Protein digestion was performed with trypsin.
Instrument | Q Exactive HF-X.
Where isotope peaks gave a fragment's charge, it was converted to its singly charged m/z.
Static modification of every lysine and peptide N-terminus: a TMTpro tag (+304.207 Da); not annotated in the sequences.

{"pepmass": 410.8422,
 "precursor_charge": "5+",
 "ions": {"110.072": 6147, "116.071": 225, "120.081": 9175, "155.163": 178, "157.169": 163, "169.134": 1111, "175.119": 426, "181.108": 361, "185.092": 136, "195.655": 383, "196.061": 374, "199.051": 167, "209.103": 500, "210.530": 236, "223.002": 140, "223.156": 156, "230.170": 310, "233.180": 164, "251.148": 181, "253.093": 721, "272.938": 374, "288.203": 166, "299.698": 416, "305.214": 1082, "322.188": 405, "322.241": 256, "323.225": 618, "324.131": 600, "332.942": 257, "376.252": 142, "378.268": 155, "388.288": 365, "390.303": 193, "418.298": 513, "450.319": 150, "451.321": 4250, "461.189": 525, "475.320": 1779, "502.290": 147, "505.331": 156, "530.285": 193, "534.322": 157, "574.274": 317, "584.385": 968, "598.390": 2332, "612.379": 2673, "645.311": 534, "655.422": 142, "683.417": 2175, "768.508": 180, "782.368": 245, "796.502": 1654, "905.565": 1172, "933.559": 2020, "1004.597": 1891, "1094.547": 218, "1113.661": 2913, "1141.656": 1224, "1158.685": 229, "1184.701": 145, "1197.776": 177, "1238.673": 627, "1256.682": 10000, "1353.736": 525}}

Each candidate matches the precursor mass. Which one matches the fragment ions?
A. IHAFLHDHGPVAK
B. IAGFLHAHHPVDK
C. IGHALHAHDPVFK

Answer: C, IGHALHAHDPVFK.

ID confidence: 0.99
Peak annotations: 1256.682: b9, 120.081: imm. F, 110.072: imm. H, 451.321: y1, 1113.661: a8, 612.379: b3, 598.390: y2, 683.417: b4, 933.559: b6, 1004.597: b7, 475.320: b2, 796.502: b5, 1141.656: b8, 905.565: a6, 305.214: cleaved tag, 584.385: a3, 253.093: HD internal, 1238.673: b9-H2O, 324.131: AHD internal, 1353.736: b10, 461.189: HAHD internal, 418.298: b1, 209.103: HA internal, 299.698: y2 2+, 322.188: HAL internal, 181.108: HA-CO internal, 390.303: a1, 251.148: LH internal, 768.508: a5, 223.156: LH-CO internal, 655.422: a4